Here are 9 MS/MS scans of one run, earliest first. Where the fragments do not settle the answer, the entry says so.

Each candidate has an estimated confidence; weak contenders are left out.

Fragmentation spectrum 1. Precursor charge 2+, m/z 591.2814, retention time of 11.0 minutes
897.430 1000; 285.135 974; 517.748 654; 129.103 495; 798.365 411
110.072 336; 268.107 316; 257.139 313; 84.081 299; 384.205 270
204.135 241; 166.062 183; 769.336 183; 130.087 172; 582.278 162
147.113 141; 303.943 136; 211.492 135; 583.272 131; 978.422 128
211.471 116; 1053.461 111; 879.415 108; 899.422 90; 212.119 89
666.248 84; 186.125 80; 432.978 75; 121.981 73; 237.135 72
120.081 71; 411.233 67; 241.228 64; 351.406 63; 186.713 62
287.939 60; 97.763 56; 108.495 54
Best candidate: FHVEEEGKGK, carrying a sodium ion in place of a proton (+21.982 Da) at an undetermined site
Probability: 0.90
Ions assigned:
897.430 1000 y8; 285.135 974 b2; 517.748 654 y9++; 129.103 495 y1-H2O; 798.365 411 y7
110.072 336 imm(H); 268.107 316 ?; 257.139 313 a2; 84.081 299 imm(K-NH3); 384.205 270 b3
204.135 241 y2; 166.062 183 ?; 769.336 183 ?; 130.087 172 y1-NH3; 582.278 162 p-H2O++
147.113 141 y1; 303.943 136 ?; 211.492 135 ?; 583.272 131 ?; 978.422 128 b8
211.471 116 ?; 1053.461 111 ?; 879.415 108 y8-H2O; 899.422 90 ?; 212.119 89 ?
666.248 84 ?; 186.125 80 y2-H2O; 432.978 75 ?; 121.981 73 ?; 237.135 72 internal-HV
120.081 71 imm(F); 411.233 67 ?; 241.228 64 ?; 351.406 63 ?; 186.713 62 ?
287.939 60 ?; 97.763 56 ?; 108.495 54 ?

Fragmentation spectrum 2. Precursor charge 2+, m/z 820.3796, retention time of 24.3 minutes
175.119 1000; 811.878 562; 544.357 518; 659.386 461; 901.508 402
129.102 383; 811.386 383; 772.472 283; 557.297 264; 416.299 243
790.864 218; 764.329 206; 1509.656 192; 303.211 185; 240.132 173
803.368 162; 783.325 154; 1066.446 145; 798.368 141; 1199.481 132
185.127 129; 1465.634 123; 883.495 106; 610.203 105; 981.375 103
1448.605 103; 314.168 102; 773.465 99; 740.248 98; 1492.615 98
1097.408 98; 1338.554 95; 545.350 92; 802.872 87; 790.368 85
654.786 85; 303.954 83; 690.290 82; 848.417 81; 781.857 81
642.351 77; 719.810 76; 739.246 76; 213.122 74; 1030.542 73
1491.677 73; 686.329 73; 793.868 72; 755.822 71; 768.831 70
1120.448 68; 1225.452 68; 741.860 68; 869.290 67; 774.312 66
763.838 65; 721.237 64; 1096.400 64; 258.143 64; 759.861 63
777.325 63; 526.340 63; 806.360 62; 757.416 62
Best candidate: IAEKDEEIDQLKR plus an iron(III) ion in place of three protons (+52.911 Da), site not determined
Probability: 0.90
Ions assigned:
175.119 1000 y1; 811.878 562 ?; 544.357 518 y4; 659.386 461 y5; 901.508 402 y7
129.102 383 ?; 811.386 383 ?; 772.472 283 y6; 557.297 264 ?; 416.299 243 y3
790.864 218 ?; 764.329 206 ?; 1509.656 192 y12-NH3; 303.211 185 y2; 240.132 173 internal-EK-H2O
803.368 162 ?; 783.325 154 ?; 1066.446 145 ?; 798.368 141 ?; 1199.481 132 ?
185.127 129 b2; 1465.634 123 b12; 883.495 106 y7-H2O; 610.203 105 b5; 981.375 103 b8
1448.605 103 b12-NH3; 314.168 102 b3; 773.465 99 ?; 740.248 98 ?; 1492.615 98 ?
1097.408 98 ?; 1338.554 95 ?; 545.350 92 ?; 802.872 87 ?; 790.368 85 ?
654.786 85 y10-H2O++; 303.954 83 ?; 690.290 82 ?; 848.417 81 ?; 781.857 81 ?
642.351 77 y5-NH3; 719.810 76 y11-NH3++; 739.246 76 b6; 213.122 74 ?; 1030.542 73 y8
1491.677 73 ?; 686.329 73 ?; 793.868 72 ?; 755.822 71 ?; 768.831 70 ?
1120.448 68 ?; 1225.452 68 ?; 741.860 68 ?; 869.290 67 ?; 774.312 66 ?
763.838 65 y12++; 721.237 64 b6-H2O; 1096.400 64 b9; 258.143 64 internal-EK; 759.861 63 ?
777.325 63 ?; 526.340 63 ?; 806.360 62 ?; 757.416 62 ?

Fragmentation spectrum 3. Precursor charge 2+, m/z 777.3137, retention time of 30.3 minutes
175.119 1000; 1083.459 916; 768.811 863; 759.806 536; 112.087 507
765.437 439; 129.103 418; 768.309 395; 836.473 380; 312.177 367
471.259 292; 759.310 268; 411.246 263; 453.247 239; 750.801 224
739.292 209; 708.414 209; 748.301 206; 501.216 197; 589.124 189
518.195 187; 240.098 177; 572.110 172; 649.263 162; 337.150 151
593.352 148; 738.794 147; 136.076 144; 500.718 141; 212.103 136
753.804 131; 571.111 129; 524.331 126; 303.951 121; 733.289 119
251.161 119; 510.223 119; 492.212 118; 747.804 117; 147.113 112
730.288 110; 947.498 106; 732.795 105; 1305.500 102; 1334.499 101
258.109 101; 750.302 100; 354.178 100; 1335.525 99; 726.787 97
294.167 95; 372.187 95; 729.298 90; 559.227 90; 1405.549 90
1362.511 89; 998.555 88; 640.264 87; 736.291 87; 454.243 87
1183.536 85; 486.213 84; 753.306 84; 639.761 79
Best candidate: QEYDEAGPSIVHR plus an iron(III) ion in place of three protons (+52.911 Da), site not determined
Probability: 0.90
Ions assigned:
175.119 1000 y1; 1083.459 916 ?; 768.811 863 ?; 759.806 536 ?; 112.087 507 imm(R-NH3)
765.437 439 y7; 129.103 418 ?; 768.309 395 p-H2O++; 836.473 380 y8; 312.177 367 y2
471.259 292 ?; 759.310 268 ?; 411.246 263 y3; 453.247 239 ?; 750.801 224 ?
739.292 209 ?; 708.414 209 y6; 748.301 206 ?; 501.216 197 ?; 589.124 189 ?
518.195 187 ?; 240.098 177 b2-H2O; 572.110 172 ?; 649.263 162 ?; 337.150 151 ?
593.352 148 y5-H2O; 738.794 147 ?; 136.076 144 imm(Y); 500.718 141 ?; 212.103 136 ?
753.804 131 ?; 571.111 129 ?; 524.331 126 y4; 303.951 121 ?; 733.289 119 ?
251.161 119 ?; 510.223 119 ?; 492.212 118 ?; 747.804 117 ?; 147.113 112 ?
730.288 110 ?; 947.498 106 y9-H2O; 732.795 105 ?; 1305.500 102 ?; 1334.499 101 ?
258.109 101 b2; 750.302 100 ?; 354.178 100 ?; 1335.525 99 ?; 726.787 97 ?
294.167 95 y2-H2O; 372.187 95 ?; 729.298 90 ?; 559.227 90 ?; 1405.549 90 ?
1362.511 89 ?; 998.555 88 ?; 640.264 87 y11-H2O++ iso1; 736.291 87 ?; 454.243 87 ?
1183.536 85 ?; 486.213 84 ?; 753.306 84 ?; 639.761 79 y11-H2O++

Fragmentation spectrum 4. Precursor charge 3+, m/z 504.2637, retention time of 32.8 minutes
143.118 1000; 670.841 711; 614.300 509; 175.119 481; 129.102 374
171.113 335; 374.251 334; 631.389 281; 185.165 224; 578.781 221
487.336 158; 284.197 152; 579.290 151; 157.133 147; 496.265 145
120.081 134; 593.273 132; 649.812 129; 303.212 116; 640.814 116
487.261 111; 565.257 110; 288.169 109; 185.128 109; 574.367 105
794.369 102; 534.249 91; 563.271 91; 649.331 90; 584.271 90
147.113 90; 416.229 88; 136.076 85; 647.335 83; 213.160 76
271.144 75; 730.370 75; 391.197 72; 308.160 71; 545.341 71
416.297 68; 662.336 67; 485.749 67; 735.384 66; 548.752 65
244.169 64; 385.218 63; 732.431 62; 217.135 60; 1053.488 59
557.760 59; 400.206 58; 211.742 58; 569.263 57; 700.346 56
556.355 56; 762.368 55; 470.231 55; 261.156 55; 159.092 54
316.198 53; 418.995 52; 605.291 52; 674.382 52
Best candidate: GILAADESTGSIAKR and a sodium ion in place of a proton (+21.982 Da), position not fixed by the fragments
Probability: 0.90
Ions assigned:
143.118 1000 a2; 670.841 711 y13++; 614.300 509 y12++; 175.119 481 y1; 129.102 374 ?
171.113 335 b2; 374.251 334 y3; 631.389 281 y6; 185.165 224 ?; 578.781 221 y11++
487.336 158 y4; 284.197 152 b3; 579.290 151 ?; 157.133 147 internal-LA-CO; 496.265 145 ?
120.081 134 ?; 593.273 132 ?; 649.812 129 ?; 303.212 116 y2; 640.814 116 ?
487.261 111 ?; 565.257 110 ?; 288.169 109 ?; 185.128 109 internal-LA; 574.367 105 y5
794.369 102 ?; 534.249 91 ?; 563.271 91 ?; 649.331 90 ?; 584.271 90 ?
147.113 90 ?; 416.229 88 ?; 136.076 85 ?; 647.335 83 ?; 213.160 76 ?
271.144 75 ?; 730.370 75 ?; 391.197 72 ?; 308.160 71 ?; 545.341 71 ?
416.297 68 ?; 662.336 67 ?; 485.749 67 ?; 735.384 66 ?; 548.752 65 ?
244.169 64 y4++; 385.218 63 ?; 732.431 62 y7; 217.135 60 ?; 1053.488 59 ?
557.760 59 ?; 400.206 58 ?; 211.742 58 ?; 569.263 57 ?; 700.346 56 ?
556.355 56 y5-H2O; 762.368 55 ?; 470.231 55 ?; 261.156 55 ?; 159.092 54 ?
316.198 53 y6++; 418.995 52 ?; 605.291 52 y12-H2O++; 674.382 52 ?

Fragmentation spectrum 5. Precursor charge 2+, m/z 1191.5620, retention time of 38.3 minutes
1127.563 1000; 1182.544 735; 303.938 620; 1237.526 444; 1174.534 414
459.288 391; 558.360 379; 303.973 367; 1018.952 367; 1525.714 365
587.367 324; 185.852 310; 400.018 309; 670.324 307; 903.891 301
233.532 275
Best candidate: QYLHQWTC[+57.0215]HPDQNDVIQAK via the M+1 peak
Probability: 0.90
Species: Mus musculus
Ions assigned:
1127.563 1000 y10; 1182.544 735 p-NH3++; 303.938 620 ?; 1237.526 444 b9-NH3; 1174.534 414 ?
459.288 391 y4; 558.360 379 y5; 303.973 367 ?; 1018.952 367 ?; 1525.714 365 y13
587.367 324 ?; 185.852 310 ?; 400.018 309 ?; 670.324 307 b5; 903.891 301 ?
233.532 275 ?

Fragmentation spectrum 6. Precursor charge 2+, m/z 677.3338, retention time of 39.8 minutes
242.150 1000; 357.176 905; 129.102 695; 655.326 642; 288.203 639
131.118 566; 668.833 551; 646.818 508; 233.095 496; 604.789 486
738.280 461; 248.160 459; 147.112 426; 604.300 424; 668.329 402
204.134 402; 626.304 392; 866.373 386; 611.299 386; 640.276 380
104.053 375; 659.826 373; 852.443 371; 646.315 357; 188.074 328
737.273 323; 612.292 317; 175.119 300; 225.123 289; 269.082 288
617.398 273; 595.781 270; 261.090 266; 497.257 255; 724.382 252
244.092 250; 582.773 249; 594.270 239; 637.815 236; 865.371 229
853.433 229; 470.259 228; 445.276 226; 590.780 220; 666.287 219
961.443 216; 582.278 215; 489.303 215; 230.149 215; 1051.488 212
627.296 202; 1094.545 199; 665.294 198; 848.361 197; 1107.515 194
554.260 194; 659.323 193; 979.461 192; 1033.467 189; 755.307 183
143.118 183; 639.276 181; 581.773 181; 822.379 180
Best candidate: LQDLVDKLQTK plus an iron(III) ion in place of three protons (+52.911 Da), site not determined
Probability: 0.90
Species: Mus musculus
Ions assigned:
242.150 1000 b2; 357.176 905 b3; 129.102 695 y1-H2O; 655.326 642 ?; 288.203 639 ?
131.118 566 ?; 668.833 551 p-H2O++ iso1; 646.818 508 ?; 233.095 496 ?; 604.789 486 ?
738.280 461 ?; 248.160 459 y2; 147.112 426 y1; 604.300 424 ?; 668.329 402 p-H2O++
204.134 402 ?; 626.304 392 ?; 866.373 386 ?; 611.299 386 ?; 640.276 380 ?
104.053 375 ?; 659.826 373 ?; 852.443 371 ?; 646.315 357 ?; 188.074 328 ?
737.273 323 b6; 612.292 317 ?; 175.119 300 ?; 225.123 289 b2-NH3; 269.082 288 ?
617.398 273 y5; 595.781 270 ?; 261.090 266 ?; 497.257 255 ?; 724.382 252 ?
244.092 250 ?; 582.773 249 ?; 594.270 239 ?; 637.815 236 ?; 865.371 229 ?
853.433 229 ?; 470.259 228 b4; 445.276 226 ?; 590.780 220 ?; 666.287 219 ?
961.443 216 ?; 582.278 215 ?; 489.303 215 y4; 230.149 215 y2-H2O; 1051.488 212 ?
627.296 202 ?; 1094.545 199 ?; 665.294 198 ?; 848.361 197 ?; 1107.515 194 ?
554.260 194 ?; 659.323 193 ?; 979.461 192 ?; 1033.467 189 ?; 755.307 183 ?
143.118 183 ?; 639.276 181 ?; 581.773 181 ?; 822.379 180 ?

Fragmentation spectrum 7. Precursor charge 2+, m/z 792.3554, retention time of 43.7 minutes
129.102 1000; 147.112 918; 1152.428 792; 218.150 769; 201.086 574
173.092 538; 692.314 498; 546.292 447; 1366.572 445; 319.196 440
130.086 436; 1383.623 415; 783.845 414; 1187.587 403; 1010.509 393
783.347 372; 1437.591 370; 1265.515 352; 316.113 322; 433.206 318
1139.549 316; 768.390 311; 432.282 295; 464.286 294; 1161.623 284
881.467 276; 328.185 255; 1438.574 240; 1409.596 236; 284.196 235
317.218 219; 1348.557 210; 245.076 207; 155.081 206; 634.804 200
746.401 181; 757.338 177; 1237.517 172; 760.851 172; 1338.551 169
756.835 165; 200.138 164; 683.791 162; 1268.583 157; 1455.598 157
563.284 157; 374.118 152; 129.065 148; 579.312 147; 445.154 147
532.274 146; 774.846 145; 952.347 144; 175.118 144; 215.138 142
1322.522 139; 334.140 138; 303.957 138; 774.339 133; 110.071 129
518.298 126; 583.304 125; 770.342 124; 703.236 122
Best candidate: AEDEEEINAELTAK, carrying a sodium ion in place of a proton (+21.982 Da) at an undetermined site
Probability: 0.90
Ions assigned:
129.102 1000 y1-H2O; 147.112 918 y1; 1152.428 792 b10; 218.150 769 y2; 201.086 574 b2
173.092 538 a2; 692.314 498 y12++; 546.292 447 ?; 1366.572 445 ?; 319.196 440 y3
130.086 436 y1-NH3; 1383.623 415 y12; 783.845 414 p-NH3++; 1187.587 403 ?; 1010.509 393 y9
783.347 372 p-H2O++; 1437.591 370 b13; 1265.515 352 b11; 316.113 322 b3; 433.206 318 ?
1139.549 316 y10; 768.390 311 y7; 432.282 295 y4; 464.286 294 ?; 1161.623 284 ?
881.467 276 y8; 328.185 255 ?; 1438.574 240 ?; 1409.596 236 a13; 284.196 235 ?
317.218 219 ?; 1348.557 210 b12-H2O; 245.076 207 internal-ED; 155.081 206 ?; 634.804 200 y11++
746.401 181 ?; 757.338 177 y13++ iso1; 1237.517 172 a11; 760.851 172 ?; 1338.551 169 ?
756.835 165 y13++; 200.138 164 y2-H2O; 683.791 162 ?; 1268.583 157 y11; 1455.598 157 ?
563.284 157 ?; 374.118 152 internal-EDE; 129.065 148 ?; 579.312 147 ?; 445.154 147 b4
532.274 146 ?; 774.846 145 ?; 952.347 144 ?; 175.118 144 ?; 215.138 142 internal-LT
1322.522 139 ?; 334.140 138 ?; 303.957 138 ?; 774.339 133 ?; 110.071 129 ?
518.298 126 ?; 583.304 125 y5; 770.342 124 ?; 703.236 122 b6

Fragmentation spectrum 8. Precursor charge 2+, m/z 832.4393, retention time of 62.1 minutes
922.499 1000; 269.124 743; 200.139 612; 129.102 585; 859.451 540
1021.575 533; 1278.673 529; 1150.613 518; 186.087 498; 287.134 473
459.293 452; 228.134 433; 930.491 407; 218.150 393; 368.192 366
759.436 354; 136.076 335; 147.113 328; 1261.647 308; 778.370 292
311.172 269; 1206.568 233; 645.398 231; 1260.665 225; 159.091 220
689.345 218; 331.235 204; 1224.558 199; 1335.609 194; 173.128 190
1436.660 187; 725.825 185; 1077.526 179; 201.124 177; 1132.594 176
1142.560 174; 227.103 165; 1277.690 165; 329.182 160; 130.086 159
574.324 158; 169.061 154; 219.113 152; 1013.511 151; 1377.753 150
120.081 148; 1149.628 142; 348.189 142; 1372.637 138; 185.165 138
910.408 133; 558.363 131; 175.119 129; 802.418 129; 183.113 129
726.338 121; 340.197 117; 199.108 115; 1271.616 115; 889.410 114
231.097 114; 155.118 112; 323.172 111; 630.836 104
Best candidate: GQTVQQ[+0.9840]VYNSVGALAK
Probability: 0.65
Alternative assignments: GQTVQ[+0.9840]QVYNSVGALAK, probability 0.30
Too few site-determining ions to place the modification firmly.
Ions assigned (first sequence):
922.499 1000 y9; 269.124 743 b3-H2O; 200.139 612 y2-H2O; 129.102 585 y1-H2O; 859.451 540 ?
1021.575 533 y10; 1278.673 529 y12; 1150.613 518 y11; 186.087 498 b2; 287.134 473 b3
459.293 452 y5; 228.134 433 internal-VQ; 930.491 407 ?; 218.150 393 y2; 368.192 366 b4-H2O
759.436 354 y8; 136.076 335 imm(Y); 147.113 328 y1; 1261.647 308 y12-NH3; 778.370 292 ?
311.172 269 internal-QTV-H2O; 1206.568 233 ?; 645.398 231 y7; 1260.665 225 y12-H2O; 159.091 220 ?
689.345 218 ?; 331.235 204 y3; 1224.558 199 ?; 1335.609 194 ?; 173.128 190 ?
1436.660 187 ?; 725.825 185 ?; 1077.526 179 ?; 201.124 177 y2-NH3; 1132.594 176 y11-H2O
1142.560 174 ?; 227.103 165 ?; 1277.690 165 ?; 329.182 160 internal-QTV; 130.086 159 y1-NH3
574.324 158 ?; 169.061 154 b2-NH3; 219.113 152 ?; 1013.511 151 ?; 1377.753 150 y13
120.081 148 ?; 1149.628 142 ?; 348.189 142 ?; 1372.637 138 ?; 185.165 138 ?
910.408 133 ?; 558.363 131 y6; 175.119 129 ?; 802.418 129 ?; 183.113 129 ?
726.338 121 ?; 340.197 117 ?; 199.108 115 ?; 1271.616 115 ?; 889.410 114 ?
231.097 114 ?; 155.118 112 ?; 323.172 111 ?; 630.836 104 y12-H2O++

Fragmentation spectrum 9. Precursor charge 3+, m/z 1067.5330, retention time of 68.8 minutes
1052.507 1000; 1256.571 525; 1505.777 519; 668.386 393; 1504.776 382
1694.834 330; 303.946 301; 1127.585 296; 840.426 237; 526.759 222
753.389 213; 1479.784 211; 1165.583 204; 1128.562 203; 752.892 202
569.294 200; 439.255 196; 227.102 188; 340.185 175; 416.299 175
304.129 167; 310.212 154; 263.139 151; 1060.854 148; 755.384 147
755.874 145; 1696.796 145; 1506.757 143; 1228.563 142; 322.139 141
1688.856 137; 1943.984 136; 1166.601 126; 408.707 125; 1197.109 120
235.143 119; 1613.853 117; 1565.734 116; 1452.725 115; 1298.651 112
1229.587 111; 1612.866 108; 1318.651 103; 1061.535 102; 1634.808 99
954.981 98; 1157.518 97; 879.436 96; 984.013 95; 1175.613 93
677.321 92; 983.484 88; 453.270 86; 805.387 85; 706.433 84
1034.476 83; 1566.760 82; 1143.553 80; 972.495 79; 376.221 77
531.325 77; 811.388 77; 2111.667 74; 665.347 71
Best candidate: YASIC[+57.0215]QQNGIVPIVEPEILPDGDHDLKR + an aluminium ion in place of three protons (+23.958 Da) (site open)
Probability: 0.40
Ions assigned:
1052.507 1000 y9; 1256.571 525 ?; 1505.777 519 y13 iso1; 668.386 393 y5; 1504.776 382 y13
1694.834 330 ?; 303.946 301 ?; 1127.585 296 ?; 840.426 237 y7; 526.759 222 y9++
753.389 213 y13++ iso1; 1479.784 211 ?; 1165.583 204 y10; 1128.562 203 ?; 752.892 202 y13++
569.294 200 ?; 439.255 196 internal-ILPD; 227.102 188 ?; 340.185 175 internal-PEI; 416.299 175 y3
304.129 167 b3-H2O; 310.212 154 internal-IVP; 263.139 151 ?; 1060.854 148 ?; 755.384 147 ?
755.874 145 ?; 1696.796 145 b15; 1506.757 143 ?; 1228.563 142 ?; 322.139 141 b3
1688.856 137 ?; 1943.984 136 ?; 1166.601 126 y21-H2O++; 408.707 125 ?; 1197.109 120 ?
235.143 119 ?; 1613.853 117 ?; 1565.734 116 ?; 1452.725 115 ?; 1298.651 112 ?
1229.587 111 ?; 1612.866 108 ?; 1318.651 103 ?; 1061.535 102 p-H2O+++; 1634.808 99 ?
954.981 98 ?; 1157.518 97 ?; 879.436 96 ?; 984.013 95 ?; 1175.613 93 y21++
677.321 92 ?; 983.484 88 ?; 453.270 86 internal-PEIL; 805.387 85 ?; 706.433 84 ?
1034.476 83 ?; 1566.760 82 ?; 1143.553 80 ?; 972.495 79 ?; 376.221 77 ?
531.325 77 y4; 811.388 77 ?; 2111.667 74 ?; 665.347 71 internal-PEILPD

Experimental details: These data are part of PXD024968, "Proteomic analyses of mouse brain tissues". The sample under study is from Mus musculus. Digestion enzyme: trypsin. Fragment spectra were generated by HCD and measured on Q Exactive HF.